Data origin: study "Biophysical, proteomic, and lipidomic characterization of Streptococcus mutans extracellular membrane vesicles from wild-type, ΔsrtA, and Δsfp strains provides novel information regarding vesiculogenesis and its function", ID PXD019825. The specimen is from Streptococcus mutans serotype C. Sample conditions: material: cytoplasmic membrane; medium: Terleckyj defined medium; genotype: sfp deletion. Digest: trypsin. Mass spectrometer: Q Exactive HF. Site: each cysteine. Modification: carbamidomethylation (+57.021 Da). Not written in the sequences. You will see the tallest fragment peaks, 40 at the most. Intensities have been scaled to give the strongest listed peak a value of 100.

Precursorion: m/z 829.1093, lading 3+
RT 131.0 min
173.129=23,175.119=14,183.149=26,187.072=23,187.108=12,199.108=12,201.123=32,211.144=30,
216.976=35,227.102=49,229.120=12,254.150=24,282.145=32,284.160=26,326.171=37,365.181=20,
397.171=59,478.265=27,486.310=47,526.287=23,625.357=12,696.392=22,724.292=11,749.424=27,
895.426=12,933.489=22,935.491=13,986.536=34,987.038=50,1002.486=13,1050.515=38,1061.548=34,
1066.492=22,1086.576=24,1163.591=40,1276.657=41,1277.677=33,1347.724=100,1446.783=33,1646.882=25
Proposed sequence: EGIDVPEVSLVAILDADKEGFLR, probability 90%
Mods: none; Chemical formula: C111H181N27O37; Calculated monoisotopic mass: 2484.3112 Da; Precursor mass error: -2.1 ppm; Share of listed intensity explained: 48%; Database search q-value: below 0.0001; Observed mass: 2484.306 Da; Residues the ladder does not order: E1-G2, I3-V5, P6-V8, S9-L10, A12-I13, A16-D17, K18-L22
Assigned peaks:
175.119 → y1
187.072 → b2
282.145 → b3-H2O
326.171 → internal VPE
397.171 → b4-H2O
526.287 → internal PEVSL
625.357 → internal PEVSLV
749.424 → y6
935.491 → y8
986.536 → y18++
987.038 → y18++ M+1
1050.515 → y9
1163.591 → y10
1347.724 → y12
1446.783 → y13
1646.882 → y15